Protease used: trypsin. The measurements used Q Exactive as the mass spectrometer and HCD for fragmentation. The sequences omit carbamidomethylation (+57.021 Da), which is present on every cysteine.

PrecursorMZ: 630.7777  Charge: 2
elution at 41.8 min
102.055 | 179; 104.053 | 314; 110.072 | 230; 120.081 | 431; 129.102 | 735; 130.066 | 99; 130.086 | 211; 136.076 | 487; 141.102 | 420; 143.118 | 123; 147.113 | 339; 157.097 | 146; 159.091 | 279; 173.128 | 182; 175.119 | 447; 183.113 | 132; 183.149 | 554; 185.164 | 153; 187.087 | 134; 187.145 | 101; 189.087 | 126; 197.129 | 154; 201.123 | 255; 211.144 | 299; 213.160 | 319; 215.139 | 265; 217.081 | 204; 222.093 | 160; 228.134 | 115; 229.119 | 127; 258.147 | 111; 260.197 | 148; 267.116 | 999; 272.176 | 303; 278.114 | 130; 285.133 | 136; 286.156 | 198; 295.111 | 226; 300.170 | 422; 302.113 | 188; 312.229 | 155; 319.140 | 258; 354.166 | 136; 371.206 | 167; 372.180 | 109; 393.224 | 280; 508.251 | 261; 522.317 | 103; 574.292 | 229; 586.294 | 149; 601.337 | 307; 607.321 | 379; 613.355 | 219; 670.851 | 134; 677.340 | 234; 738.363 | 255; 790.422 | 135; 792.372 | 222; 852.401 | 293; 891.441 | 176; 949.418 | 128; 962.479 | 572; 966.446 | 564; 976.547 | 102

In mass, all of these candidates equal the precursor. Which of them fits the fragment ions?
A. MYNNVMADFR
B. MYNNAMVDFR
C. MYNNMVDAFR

MYNNMVDAFR, candidate C. Tally of matched b and y ions: 6 for A, 5 for B and 8 for C.

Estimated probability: 0.99
Annotation:
* 104.053 = immonium M
* 120.081 = immonium F
* 136.076 = immonium Y
* 175.119 = y1
* 267.116 = a2
* 295.111 = b2
* 393.224 = y3
* 508.251 = y4
* 607.321 = y5
* 738.363 = y6
* 852.401 = y7
* 949.418 = y8-NH3
* 966.446 = y8